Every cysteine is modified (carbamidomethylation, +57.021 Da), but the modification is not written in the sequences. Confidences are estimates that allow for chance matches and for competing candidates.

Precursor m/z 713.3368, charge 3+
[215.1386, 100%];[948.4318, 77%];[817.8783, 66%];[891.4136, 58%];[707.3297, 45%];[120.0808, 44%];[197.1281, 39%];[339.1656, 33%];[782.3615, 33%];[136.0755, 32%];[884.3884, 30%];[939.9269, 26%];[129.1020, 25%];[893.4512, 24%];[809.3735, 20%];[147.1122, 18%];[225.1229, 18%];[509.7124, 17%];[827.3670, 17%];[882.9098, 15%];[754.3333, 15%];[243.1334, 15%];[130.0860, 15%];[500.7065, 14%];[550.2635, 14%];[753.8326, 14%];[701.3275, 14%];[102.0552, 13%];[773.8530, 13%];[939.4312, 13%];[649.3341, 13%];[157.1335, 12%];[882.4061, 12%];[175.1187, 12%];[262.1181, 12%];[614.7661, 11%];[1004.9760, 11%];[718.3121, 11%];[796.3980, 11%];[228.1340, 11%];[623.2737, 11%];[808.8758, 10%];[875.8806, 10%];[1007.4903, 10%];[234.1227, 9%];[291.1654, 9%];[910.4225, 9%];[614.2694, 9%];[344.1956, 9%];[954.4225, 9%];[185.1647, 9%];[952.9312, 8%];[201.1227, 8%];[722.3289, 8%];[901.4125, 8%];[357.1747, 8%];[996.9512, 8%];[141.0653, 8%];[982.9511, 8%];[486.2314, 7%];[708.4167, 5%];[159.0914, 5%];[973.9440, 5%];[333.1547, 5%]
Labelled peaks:
147.1122 y1 +K
291.1654 y3 +GS
550.2635 y5 +MQ
649.3341 y6 +V
796.3980 y7 +F
893.4512 y8 +P
1007.4903 y9 +N
782.3615 y13^2+
817.8783 y14^2+ +A
891.4136 y15^2+ +F
948.4318 y16^2+ +N
1004.9760 y17^2+ +L
243.1334 b2 +EL
357.1747 b3 +N
129.1020 y1-18
130.0860 y1-17
773.8530 y13-17^2+
808.8758 y14-18^2+
882.4061 y15-18^2+
939.4312 y16-18^2+
939.9269 y16-17^2+
225.1229 b2-18
339.1656 b3-18
486.2314 b4-18
102.0552 a1
215.1386 a2
707.3297 precursor-18^3+
228.1340 LN internal
234.1227 NF-28 internal
262.1181 NF internal
333.1547 NFA internal
344.1956 PFV internal
120.0808 imm F
136.0755 imm Y
809.3735 y14-18^2+ 13C
882.9098 y15-18^2+ 13C
Peptide matches:
1) ELNFAYLEINPFVMQGSK plus a calcium ion in place of two protons (+37.947 Da), site not determined (prob. 90%)

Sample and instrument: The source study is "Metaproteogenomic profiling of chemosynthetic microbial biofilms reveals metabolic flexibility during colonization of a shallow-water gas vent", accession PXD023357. enzyme=trypsin.